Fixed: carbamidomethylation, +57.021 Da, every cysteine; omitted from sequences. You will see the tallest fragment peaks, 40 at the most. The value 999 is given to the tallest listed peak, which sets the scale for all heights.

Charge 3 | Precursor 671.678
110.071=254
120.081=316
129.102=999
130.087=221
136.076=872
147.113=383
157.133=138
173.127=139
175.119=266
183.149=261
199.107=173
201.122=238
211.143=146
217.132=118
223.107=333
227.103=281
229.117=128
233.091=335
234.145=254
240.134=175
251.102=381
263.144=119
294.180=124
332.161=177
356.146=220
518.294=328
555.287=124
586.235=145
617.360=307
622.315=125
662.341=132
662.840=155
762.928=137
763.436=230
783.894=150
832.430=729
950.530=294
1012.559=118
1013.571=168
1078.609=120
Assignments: 147.113: y1 +K, 234.145: y2 +S, 518.294: y5 +GNI, 617.360: y6 +V, 950.530: y9 +GYI, 832.430: y15 2+, 555.287: y15 3+, 251.102: b2 +YS, 129.102: y1-H2O, 130.087: y1-NH3, 233.091: b2-H2O, 332.161: b3-H2O, 223.107: a2, 173.127: int(IS-CO), 199.107: int(PE-CO), 201.122: int(IS), 227.103: int(PE), 356.146: int(PEE), 586.235: int(PEETE), 136.076: imm. Y
Peptide matches:
1. YSVPEETEKGYIVGNISK [confident, 99%]
Modified residues: none | Elemental formula: C90H141N21O31 | Calculated monoisotopic mass: 2012.0102 Da | Intensity explained: 67% | Backbone bonds with an ion: 7 of 17

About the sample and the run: Experimental condition: run type: standard. Fragmentation: HCD. The peptides are synthetic standards.